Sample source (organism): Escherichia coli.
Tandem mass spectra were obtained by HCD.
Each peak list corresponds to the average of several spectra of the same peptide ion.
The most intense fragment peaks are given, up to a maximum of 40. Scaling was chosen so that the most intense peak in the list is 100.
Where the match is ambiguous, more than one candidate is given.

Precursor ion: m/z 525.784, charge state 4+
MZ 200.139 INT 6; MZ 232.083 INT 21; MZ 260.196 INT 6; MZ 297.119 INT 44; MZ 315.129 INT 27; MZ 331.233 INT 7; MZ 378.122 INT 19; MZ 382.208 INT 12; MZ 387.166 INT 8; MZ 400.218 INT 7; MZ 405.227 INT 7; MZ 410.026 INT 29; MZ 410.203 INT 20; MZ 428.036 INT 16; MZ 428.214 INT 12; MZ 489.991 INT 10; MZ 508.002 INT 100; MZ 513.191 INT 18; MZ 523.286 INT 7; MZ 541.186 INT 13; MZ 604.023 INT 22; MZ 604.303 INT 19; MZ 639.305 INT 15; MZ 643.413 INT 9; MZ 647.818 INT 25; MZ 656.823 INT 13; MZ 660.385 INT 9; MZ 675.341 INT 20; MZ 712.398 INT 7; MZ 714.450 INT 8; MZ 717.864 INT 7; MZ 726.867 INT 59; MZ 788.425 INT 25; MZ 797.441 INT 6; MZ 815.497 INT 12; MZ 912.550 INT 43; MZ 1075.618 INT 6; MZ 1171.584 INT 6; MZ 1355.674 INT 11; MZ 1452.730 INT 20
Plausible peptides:
* EANLIAVPGC(+57.02)YPTAAQLALK	0.90
Chemical formula: C94H154N24O28S
Share of listed intensity explained: 28%
Bonds covered: 9 of 19
Species: Escherichia coli
Stretches of unproven order: E1-N3, I5-C10, A15-L17, L19-K20
Peak identities:
MZ 200.139 INT 6 [unassigned]; MZ 232.083 INT 21 [unassigned]; MZ 260.196 INT 6 [y2+]; MZ 297.119 INT 44 [b3-H2O+]; MZ 315.129 INT 27 [b3+]; MZ 331.233 INT 7 [y3+]; MZ 378.122 INT 19 [unassigned]; MZ 382.208 INT 12 [unassigned]; MZ 387.166 INT 8 [unassigned]; MZ 400.218 INT 7 [a4+]; MZ 405.227 INT 7 [unassigned]; MZ 410.026 INT 29 [unassigned]; MZ 410.203 INT 20 [b4-H2O+]; MZ 428.036 INT 16 [unassigned]; MZ 428.214 INT 12 [b4+]; MZ 489.991 INT 10 [unassigned]; MZ 508.002 INT 100 [unassigned]; MZ 513.191 INT 18 [unassigned]; MZ 523.286 INT 7 [b5-H2O+]; MZ 541.186 INT 13 [unassigned]; MZ 604.023 INT 22 [unassigned]; MZ 604.303 INT 19 [unassigned]; MZ 639.305 INT 15 [unassigned]; MZ 643.413 INT 9 [y6+]; MZ 647.818 INT 25 [unassigned]; MZ 656.823 INT 13 [unassigned]; MZ 660.385 INT 9 [unassigned]; MZ 675.341 INT 20 [unassigned]; MZ 712.398 INT 7 [unassigned]; MZ 714.450 INT 8 [y7+]; MZ 717.864 INT 7 [unassigned]; MZ 726.867 INT 59 [unassigned]; MZ 788.425 INT 25 [unassigned]; MZ 797.441 INT 6 [unassigned]; MZ 815.497 INT 12 [y8+]; MZ 912.550 INT 43 [y9+]; MZ 1075.618 INT 6 [y10+]; MZ 1171.584 INT 6 [unassigned]; MZ 1355.674 INT 11 [unassigned]; MZ 1452.730 INT 20 [unassigned]